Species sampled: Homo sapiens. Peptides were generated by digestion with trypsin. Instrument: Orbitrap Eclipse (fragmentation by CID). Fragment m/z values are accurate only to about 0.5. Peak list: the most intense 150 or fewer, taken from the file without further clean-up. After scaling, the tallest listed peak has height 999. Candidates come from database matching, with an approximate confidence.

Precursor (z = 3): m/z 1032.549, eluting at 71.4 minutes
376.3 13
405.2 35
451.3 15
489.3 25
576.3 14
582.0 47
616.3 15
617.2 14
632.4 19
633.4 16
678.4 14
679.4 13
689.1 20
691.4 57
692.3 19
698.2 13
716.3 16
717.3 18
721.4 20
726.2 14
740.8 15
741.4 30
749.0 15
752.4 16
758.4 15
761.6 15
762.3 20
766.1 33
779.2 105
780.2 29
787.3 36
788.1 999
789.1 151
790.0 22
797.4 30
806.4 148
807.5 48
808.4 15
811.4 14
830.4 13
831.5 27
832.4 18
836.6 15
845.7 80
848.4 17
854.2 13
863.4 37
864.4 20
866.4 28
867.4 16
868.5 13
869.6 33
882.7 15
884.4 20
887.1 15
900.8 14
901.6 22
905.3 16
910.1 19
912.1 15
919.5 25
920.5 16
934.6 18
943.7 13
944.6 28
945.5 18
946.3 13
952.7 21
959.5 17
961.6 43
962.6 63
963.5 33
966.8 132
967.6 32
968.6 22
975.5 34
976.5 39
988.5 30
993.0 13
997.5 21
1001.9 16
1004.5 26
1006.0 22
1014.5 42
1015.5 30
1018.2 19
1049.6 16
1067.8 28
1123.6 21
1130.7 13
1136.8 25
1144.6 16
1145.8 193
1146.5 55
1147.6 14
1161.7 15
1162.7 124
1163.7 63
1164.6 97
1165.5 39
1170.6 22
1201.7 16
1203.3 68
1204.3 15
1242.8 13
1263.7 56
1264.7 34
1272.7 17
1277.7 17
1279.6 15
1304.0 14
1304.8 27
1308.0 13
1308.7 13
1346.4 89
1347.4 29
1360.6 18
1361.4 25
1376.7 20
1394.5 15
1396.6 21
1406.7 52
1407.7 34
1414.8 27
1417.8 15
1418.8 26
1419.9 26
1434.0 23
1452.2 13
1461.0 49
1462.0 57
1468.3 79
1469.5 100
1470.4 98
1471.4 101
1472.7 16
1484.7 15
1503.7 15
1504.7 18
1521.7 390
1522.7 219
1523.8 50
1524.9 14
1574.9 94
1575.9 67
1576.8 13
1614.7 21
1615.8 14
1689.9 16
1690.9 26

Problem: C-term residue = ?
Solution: Arginine [R].

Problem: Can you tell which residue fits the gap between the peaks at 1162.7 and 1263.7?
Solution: The step is 101.0; threonine (T) has residue mass 101.0 and matches it.

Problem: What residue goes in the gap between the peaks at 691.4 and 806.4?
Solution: With a residue mass of 115.0, aspartate (D) matches the gap of 115.0.

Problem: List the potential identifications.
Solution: (tmtpro)-ALSDDGVSDLEDPTLTPLK(tmtpro)DTER, 0.99

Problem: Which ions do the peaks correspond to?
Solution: 405.2: y3 | 489.3: b2 | 691.4: b4 | 692.3: b4 isotope | 779.2: y11-H2O^2 | 788.1: y11^2 | 806.4: b5 | 807.5: b5 isotope | 845.7: y12^2 | 863.4: b6 | 864.4: b6 isotope | 944.6: b7-H2O | 945.5: b7-H2O isotope | 962.6: b7 | 963.5: b7 isotope | 966.8: y14^2 | 1067.8: y16^2 | 1145.8: y18^2 | 1146.5: b9-H2O | 1147.6: b9-H2O isotope | 1162.7: y7 | 1163.7: y7 isotope | 1164.6: b9 | 1165.5: b9 isotope | 1203.3: y19^2 | 1263.7: y8 | 1264.7: y8 isotope | 1346.4: b20^2 | 1406.7: b11 | 1407.7: b11 isotope | 1521.7: b12 | 1522.7: b12 isotope | 1574.9: y11 | 1575.9: y11 isotope

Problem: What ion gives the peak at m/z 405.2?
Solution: m/z 405.2 corresponds to y3, i.e. the last 3 residues (TER), charge 1+.

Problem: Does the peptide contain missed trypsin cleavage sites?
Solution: 1, namely after K19.

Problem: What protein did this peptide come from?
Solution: Gasdermin-E (GSDME, O60443), residues 422 to 444.